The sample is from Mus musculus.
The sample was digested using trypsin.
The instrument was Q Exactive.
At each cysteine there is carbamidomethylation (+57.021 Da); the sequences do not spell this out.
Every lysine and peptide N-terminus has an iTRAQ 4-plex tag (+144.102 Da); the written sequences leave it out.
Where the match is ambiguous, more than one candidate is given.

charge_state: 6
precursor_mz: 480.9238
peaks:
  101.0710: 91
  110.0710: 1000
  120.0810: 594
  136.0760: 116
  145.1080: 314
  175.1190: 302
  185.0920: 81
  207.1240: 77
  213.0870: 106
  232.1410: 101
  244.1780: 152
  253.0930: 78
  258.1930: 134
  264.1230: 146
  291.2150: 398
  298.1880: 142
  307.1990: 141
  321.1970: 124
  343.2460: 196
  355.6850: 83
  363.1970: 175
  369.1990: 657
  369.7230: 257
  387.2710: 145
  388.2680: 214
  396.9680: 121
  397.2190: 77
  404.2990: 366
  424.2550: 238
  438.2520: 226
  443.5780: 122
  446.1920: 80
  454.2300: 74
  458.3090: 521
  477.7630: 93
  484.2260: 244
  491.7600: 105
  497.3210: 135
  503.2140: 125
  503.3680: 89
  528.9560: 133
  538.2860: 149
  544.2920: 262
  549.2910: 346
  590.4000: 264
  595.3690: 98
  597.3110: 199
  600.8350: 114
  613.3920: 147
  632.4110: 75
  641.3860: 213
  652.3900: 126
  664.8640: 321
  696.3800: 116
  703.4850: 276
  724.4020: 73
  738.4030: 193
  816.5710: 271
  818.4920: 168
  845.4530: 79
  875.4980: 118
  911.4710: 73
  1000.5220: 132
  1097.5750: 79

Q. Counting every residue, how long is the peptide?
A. A total of 24 residues.

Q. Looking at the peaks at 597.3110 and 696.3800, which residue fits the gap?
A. The separation is 99.0690, consistent with valine (V) at residue mass 99.0684.

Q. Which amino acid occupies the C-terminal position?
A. The residue is arginine (R).

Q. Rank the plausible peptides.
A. SRPGVPHPDIQFHFLPSQVIDHGR
How sure: high, 99%
Other contenders: none in contention

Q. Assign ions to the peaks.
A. 101.07 -> imm. Q; 110.07 -> imm. H; 120.08 -> imm. F; 145.11 -> tag ion; 175.12 -> y1; 185.09 -> int. PS; 213.09 -> int. PD; 232.14 -> b1; 253.09 -> int. DH; 321.20 -> b5^2; 363.20 -> b9^3; 369.20 -> y3; 369.72 -> b6^2; 438.25 -> b7^2; 443.58 -> b11^3; 454.23 -> int. PDIQ; 484.23 -> y4; 538.29 -> b13^3; 544.29 -> b9^2; 597.31 -> y5; 600.84 -> b10^2; 613.39 -> a5; 641.39 -> b5; 664.86 -> b11^2; 696.38 -> y6; 738.40 -> b12^2; 875.50 -> b7; 911.47 -> y8

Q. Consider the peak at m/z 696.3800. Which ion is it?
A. The ion y6 gives the peak at m/z 696.3800; it corresponds to the last 6 residues (VIDHGR), charge 1+.

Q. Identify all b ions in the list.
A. b1, b5, b6, b7, b9, b10, b11, b12 and b13.

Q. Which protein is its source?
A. Choline dehydrogenase, mitochondrial (Chdh, Q8BJ64), residues 391 to 414.

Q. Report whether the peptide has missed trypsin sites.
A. Count: 0.